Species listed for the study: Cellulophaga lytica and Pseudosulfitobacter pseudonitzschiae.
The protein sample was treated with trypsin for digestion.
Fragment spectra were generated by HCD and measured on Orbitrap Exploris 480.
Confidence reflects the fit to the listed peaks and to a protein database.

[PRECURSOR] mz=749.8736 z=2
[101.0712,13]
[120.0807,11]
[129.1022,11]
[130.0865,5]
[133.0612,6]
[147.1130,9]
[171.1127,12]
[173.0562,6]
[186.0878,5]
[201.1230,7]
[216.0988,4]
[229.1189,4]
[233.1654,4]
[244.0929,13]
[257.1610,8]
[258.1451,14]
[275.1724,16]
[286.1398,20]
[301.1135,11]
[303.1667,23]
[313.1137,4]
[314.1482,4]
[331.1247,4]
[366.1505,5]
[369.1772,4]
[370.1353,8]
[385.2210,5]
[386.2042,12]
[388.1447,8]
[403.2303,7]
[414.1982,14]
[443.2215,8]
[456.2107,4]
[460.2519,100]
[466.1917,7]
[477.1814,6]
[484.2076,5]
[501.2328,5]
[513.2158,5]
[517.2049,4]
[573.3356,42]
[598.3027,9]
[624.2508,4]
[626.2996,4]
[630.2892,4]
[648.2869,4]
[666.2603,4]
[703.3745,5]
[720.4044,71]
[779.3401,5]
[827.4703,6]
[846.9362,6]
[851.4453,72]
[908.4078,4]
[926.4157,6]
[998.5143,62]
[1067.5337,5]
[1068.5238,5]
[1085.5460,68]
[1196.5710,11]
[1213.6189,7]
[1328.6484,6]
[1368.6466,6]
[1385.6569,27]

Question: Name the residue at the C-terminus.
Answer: K, that is, lysine.

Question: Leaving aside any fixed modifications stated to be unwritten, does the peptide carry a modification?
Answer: No, none to report.

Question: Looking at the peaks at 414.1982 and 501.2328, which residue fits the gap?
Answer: Spacing 87.0346 -> serine (S), residue mass 87.0320.

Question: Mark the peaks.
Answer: 147.1130 = y1; 275.1724 = y2; 403.2303 = y3; 460.2519 = y4; 573.3356 = y5; 720.4044 = y6; 851.4453 = y7; 998.5143 = y8; 1085.5460 = y9; 1385.6569 = y12; 171.1127 = b2; 286.1398 = b3; 414.1982 = b4; 501.2328 = b5; 779.3401 = b7; 926.4157 = b8; 129.1022 = y1-H2O; 130.0865 = y1-NH3; 257.1610 = y2-H2O; 385.2210 = y3-H2O; 386.2042 = y3-NH3; 443.2215 = y4-NH3; 703.3745 = y6-NH3; 1067.5337 = y9-H2O; 1068.5238 = y9-NH3; 1196.5710 = y10-NH3; 598.3027 = y10-H2O²⁺; 484.2076 = b5-NH3; 630.2892 = b6-H2O; 258.1451 = a3; 173.0562 = int GD; 186.0878 = int GQ; 216.0988 = int QS; 244.0929 = int DQ; 301.1135 = int GDQ; 313.1137 = int DQS-H2O; 314.1482 = int GQQ; 331.1247 = int DQS; 366.1505 = int SFM; 388.1447 = int GDQS; 513.2158 = int SFMF; 101.0712 = immonium Q; 120.0807 = immonium F

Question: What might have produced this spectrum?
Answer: IGDQSFMFIGQQK (confidence 99%)